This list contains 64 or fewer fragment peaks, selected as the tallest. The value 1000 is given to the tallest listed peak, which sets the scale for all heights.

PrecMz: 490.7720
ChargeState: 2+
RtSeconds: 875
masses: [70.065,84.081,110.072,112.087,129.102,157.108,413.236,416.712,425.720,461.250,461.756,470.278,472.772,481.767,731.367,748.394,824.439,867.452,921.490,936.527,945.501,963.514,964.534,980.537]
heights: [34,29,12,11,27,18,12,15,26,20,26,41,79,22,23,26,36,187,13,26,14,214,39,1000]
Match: RPNSHRTL
Probability: 90%
Next best: -
Chemical formula: C40H69N17O12 | Calculated mass: 979.5312 Da | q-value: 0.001 | Source protein: RNA polymerase II-associated factor 1 homolog (PAF1, Q8N7H5) | Residues: 16-23 | Species: Homo sapiens | Residues the ladder does not order: P2-R6, T7-L8
What each peak is:
70.065 → imm(P)
110.072 → imm(H)
112.087 → imm(R-NH3)
416.712 → b7-NH3²⁺
481.767 → p-H2O²⁺
731.367 → b6-NH3
748.394 → b6
824.439 → y7
980.537 → p

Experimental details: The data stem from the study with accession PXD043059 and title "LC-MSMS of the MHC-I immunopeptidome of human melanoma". The material is from Homo sapiens. Sample conditions: extract: MHC class I immunoprecipitated peptides. No protease was added before measurement. Measured on orbitrap.